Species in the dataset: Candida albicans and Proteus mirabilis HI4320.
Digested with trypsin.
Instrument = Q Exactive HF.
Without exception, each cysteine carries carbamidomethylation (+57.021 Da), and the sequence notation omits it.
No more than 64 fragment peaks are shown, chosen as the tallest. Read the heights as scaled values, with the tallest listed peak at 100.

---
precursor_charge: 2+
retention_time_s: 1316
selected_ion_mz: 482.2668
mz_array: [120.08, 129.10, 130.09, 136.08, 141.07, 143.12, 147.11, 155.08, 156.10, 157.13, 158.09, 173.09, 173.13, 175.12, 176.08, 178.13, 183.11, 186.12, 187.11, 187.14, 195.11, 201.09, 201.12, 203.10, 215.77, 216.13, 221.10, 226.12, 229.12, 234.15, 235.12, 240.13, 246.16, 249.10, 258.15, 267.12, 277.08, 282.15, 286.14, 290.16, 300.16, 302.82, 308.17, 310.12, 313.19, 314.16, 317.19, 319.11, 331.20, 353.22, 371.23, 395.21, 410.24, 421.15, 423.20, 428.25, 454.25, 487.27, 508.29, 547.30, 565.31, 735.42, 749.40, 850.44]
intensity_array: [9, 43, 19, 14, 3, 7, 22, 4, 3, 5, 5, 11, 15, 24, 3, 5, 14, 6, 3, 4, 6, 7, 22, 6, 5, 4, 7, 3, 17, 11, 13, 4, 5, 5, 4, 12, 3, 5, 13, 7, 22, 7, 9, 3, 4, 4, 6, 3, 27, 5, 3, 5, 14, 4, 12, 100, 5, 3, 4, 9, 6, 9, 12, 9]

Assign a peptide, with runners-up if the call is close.
1) LDGIHPPSK, 99%

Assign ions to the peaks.
y1 = 147.11; y2 = 234.15; y3 = 331.20; y4 = 428.25; y5 = 565.31; y7 = 735.42; y8 = 850.44; b2 = 229.12; b3 = 286.14; y1-H2O = 129.10; y1-NH3 = 130.09; y2-H2O = 216.13; y3-H2O = 313.19; y4-H2O = 410.24; y5-H2O = 547.30; a2 = 201.12; a3 = 258.15; int. PP = 195.11; int. HP = 235.12; int. PPS = 282.15; int. GIH = 308.17; int. DGIH = 423.20

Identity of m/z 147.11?
You are looking at y1 at m/z 147.11, which corresponds to the last residue (K), charge 1+.

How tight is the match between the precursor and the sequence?
Error +0.5 ppm vs. calculated m/z 482.2665.

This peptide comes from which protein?
Pyruvate formate-lyase-activating enzyme (pflA, B4EV97, Proteus mirabilis), residues 219 to 227.

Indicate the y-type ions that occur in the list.
y1, y2, y3, y4, y5, y7 and y8.